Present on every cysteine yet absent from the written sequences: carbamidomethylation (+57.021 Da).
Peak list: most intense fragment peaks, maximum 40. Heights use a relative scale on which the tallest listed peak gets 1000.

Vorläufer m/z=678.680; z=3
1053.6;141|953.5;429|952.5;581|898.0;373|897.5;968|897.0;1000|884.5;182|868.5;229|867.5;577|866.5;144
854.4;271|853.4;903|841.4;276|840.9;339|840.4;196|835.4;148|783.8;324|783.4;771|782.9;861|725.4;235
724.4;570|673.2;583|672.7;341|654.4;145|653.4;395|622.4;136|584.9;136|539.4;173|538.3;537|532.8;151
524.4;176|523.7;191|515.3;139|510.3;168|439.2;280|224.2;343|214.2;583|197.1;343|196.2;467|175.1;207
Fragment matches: [(175.1, "y1 +R"), (439.2, "y3 +YT"), (538.3, "y4 +V"), (653.4, "y5 +D"), (724.4, "y6 +A"), (853.4, "y7 +E"), (952.5, "y8 +V"), (1053.6, "y9 +T"), (782.9, "y14++"), (840.4, "y15++ +D"), (897.0, "y16++ +I"), (884.5, "b8"), (835.4, "y7-H2O"), (866.5, "b8-H2O"), (867.5, "b8-NH3"), (532.8, "b10-H2O++"), (214.2, "a2"), (672.7, "precursor-H2O+++"), (539.4, "y4 M+1"), (654.4, "y5 M+1"), (725.4, "y6 M+1"), (854.4, "y7 M+1"), (868.5, "b8-NH3 M+1")]
Assignment: QIIDSRGNPTVEADVYTR [99%]
Modified residues: none
Formula: C86H140N26O31
Calculated mass: 2033.0178 Da
Backbone bonds with an ion: 12 of 17
Source protein: phosphopyruvate hydratase (CHLRE_12g513200v5, A8JH98)
Position in protein: 54-71
Protein's organism: Chlamydomonas reinhardtii

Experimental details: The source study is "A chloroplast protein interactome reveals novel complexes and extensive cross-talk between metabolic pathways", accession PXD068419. Species of origin: Chlamydomonas reinhardtii. The sample was digested using trypsin. Data were collected on Orbitrap Fusion Lumos. The fragment scans are low resolution (about ±0.5 m/z).